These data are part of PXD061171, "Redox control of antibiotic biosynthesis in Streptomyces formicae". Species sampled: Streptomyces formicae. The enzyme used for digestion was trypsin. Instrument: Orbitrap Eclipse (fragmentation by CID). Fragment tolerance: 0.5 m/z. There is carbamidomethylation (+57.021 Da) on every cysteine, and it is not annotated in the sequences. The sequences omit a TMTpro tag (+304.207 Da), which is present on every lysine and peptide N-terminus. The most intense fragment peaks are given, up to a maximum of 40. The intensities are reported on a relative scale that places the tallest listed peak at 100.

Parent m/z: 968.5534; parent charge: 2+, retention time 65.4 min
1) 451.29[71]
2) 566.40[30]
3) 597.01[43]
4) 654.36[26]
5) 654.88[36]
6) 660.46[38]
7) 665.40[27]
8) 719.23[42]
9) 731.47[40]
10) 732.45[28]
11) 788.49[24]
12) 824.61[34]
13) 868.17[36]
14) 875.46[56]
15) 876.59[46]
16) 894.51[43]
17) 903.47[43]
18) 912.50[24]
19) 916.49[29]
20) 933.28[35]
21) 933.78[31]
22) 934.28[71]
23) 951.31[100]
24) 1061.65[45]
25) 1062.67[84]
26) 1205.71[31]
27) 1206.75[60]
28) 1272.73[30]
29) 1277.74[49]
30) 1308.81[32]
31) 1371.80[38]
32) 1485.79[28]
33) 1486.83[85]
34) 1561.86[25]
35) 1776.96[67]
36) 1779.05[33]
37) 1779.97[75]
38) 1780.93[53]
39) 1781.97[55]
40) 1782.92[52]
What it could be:
1) ANGLAGSPAEVVDK: secure
Modified residues: only the fixed ones; Precursor mass error: +0.0 ppm; Intensity explained: 22%; Backbone bonds with an ion: 7 of 13
Peak identities:
1) 451.29[71] y1
2) 566.40[30] y2
3) 597.01[43] ?
4) 654.36[26] ?
5) 654.88[36] ?
6) 660.46[38] b4
7) 665.40[27] y3
8) 719.23[42] ?
9) 731.47[40] b5
10) 732.45[28] ?
11) 788.49[24] b6
12) 824.61[34] ?
13) 868.17[36] ?
14) 875.46[56] b7
15) 876.59[46] ?
16) 894.51[43] ?
17) 903.47[43] ?
18) 912.50[24] ?
19) 916.49[29] ?
20) 933.28[35] ?
21) 933.78[31] ?
22) 934.28[71] ?
23) 951.31[100] ?
24) 1061.65[45] y7
25) 1062.67[84] ?
26) 1205.71[31] y9
27) 1206.75[60] ?
28) 1272.73[30] ?
29) 1277.74[49] ?
30) 1308.81[32] ?
31) 1371.80[38] ?
32) 1485.79[28] b13
33) 1486.83[85] ?
34) 1561.86[25] ?
35) 1776.96[67] ?
36) 1779.05[33] ?
37) 1779.97[75] ?
38) 1780.93[53] ?
39) 1781.97[55] ?
40) 1782.92[52] ?